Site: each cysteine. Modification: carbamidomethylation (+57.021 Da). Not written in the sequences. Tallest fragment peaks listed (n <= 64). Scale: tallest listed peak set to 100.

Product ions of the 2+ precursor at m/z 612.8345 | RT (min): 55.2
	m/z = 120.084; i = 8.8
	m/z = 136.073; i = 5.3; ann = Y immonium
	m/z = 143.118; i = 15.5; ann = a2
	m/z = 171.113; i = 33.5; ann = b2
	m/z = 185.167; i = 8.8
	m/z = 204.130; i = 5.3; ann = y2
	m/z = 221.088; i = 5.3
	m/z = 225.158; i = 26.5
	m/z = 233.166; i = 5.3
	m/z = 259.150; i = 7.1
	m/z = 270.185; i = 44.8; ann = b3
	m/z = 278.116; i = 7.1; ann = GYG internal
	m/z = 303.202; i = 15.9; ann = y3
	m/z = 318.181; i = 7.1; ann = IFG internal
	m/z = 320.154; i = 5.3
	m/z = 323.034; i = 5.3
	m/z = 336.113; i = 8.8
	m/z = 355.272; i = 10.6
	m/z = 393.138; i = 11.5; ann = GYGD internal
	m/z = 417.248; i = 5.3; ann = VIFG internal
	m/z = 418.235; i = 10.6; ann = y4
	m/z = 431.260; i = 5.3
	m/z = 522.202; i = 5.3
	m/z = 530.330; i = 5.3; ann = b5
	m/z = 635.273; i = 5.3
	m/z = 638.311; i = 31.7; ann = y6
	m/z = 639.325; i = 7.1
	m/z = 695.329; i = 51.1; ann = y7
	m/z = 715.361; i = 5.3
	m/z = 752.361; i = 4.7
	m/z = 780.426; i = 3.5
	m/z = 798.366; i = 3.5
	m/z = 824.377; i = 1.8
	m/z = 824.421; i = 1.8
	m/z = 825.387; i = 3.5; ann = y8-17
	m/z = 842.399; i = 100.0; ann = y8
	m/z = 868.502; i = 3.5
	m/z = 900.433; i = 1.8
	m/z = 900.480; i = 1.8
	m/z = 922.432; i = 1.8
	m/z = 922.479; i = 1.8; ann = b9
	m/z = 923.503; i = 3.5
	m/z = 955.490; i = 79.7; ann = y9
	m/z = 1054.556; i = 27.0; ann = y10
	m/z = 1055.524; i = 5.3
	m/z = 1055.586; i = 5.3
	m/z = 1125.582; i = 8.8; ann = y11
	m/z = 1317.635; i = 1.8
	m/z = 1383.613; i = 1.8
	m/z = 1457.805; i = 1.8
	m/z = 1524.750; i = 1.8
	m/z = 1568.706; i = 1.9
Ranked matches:
- VAVIFGYGDVGK - secure, 99%
Modifications: none
Backbone bonds with an ion: 9 of 11
Observed mass: 1223.654 Da
Order not shown by the fragments: Y7-G8, G11-K12

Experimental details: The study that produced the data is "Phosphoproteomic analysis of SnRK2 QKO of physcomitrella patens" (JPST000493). Phosphopeptide analysis by LC-MS/MS on a TripleTOF 5600; identification with Mascot and label-free quantification with Skyline. Sample details: organism: Physcomitrella patens. Proteolysis was carried out with trypsin. Spectrometer: TripleTOF 5600.